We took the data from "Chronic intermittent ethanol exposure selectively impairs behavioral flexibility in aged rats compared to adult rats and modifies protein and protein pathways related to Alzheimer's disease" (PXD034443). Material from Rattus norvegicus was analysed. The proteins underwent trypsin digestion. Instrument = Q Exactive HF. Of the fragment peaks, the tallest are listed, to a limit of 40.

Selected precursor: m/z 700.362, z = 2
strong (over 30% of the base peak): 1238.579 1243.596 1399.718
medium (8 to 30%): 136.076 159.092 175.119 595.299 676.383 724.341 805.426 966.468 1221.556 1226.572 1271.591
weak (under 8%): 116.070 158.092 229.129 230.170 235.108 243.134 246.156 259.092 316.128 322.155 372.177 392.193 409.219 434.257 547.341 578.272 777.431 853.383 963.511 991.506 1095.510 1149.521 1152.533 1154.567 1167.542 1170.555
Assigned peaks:
ion	m/z
y1	175.12
y2	246.16
y3	409.22
y4	595.30
y5	724.34
y6	853.38
y7	966.47
b1	434.26
b2	547.34
b3	676.38
b4	805.43
b5	991.51
b6	1154.57
y1-17	158.09
y2-17	229.13
y3-17	392.19
y4-17	578.27
a4	777.43
a5	963.51
precursor	1399.72
internal LEE	372.18
imm. Y	136.08
imm. W	159.09
Top candidate: (tmtpro)-ELEEWYAR, probability 0.99
Mods: a TMTpro tag on the N-terminus | Bonds covered: 7 of 7 | Species: Rattus norvegicus | Measured neutral mass: 1398.709 Da